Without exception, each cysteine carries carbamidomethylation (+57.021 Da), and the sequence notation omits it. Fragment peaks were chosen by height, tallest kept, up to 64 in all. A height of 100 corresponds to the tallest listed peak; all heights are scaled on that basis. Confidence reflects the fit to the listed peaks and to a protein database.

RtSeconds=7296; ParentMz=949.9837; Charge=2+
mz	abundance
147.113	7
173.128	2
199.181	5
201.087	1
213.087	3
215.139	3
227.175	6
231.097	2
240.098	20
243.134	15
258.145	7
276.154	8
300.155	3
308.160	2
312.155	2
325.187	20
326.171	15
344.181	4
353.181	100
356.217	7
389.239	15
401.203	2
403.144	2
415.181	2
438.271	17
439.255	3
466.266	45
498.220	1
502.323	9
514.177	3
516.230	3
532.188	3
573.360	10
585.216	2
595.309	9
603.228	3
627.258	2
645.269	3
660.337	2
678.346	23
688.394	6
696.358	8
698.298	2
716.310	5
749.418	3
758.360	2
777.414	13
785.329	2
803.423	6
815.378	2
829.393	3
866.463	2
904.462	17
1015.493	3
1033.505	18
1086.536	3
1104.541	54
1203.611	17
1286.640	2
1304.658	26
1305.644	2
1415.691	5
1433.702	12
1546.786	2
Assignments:
147.11: y1
199.18: internal LL-CO
201.09: internal AE
213.09: internal ET-H2O
215.14: internal LE-CO
227.18: internal LL
231.10: internal ET
240.10: b2
243.13: internal LE
258.15: y2-H2O
276.15: y2
300.16: internal VAE
325.19: a3
326.17: internal LET-H2O
344.18: internal LET
353.18: b3
356.22: internal LLE
389.24: y3
401.20: internal ETVA
403.14: internal TDDA
415.18: internal DDAL
438.27: a4
466.27: b4
502.32: y4
573.36: y5
595.31: b5
678.35: b6-H2O
688.39: y6
696.36: b6
777.41: b7-H2O
866.46: b8
904.46: y8
1015.49: y9-H2O
1033.51: y9
1086.54: y10-H2O
1104.54: y10
1203.61: y11
1286.64: y12-H2O
1304.66: y12
1415.69: y13-H2O
1433.70: y13
1546.79: y14
Plausible peptides:
1) (pyro)-QQLLETVAETDDALLEK	very strong
PTMs: cyclisation to pyroglutamate on the N-terminus
Chemical formula: C82H135N19O32
Monoisotopic mass: 1897.9521 Da
Mass error: +0.4 ppm
Backbone bonds with an ion: 14 of 16
Protein match: Elongation factor G (fusA, A0A4Y4B0X9)
Precursor neutral mass: 1897.953 Da

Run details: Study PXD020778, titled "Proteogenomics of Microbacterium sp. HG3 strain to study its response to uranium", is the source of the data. The biological source of the sample is Microbacterium sp. The proteins had been digested by trypsin. Source instrument: Q Exactive HF.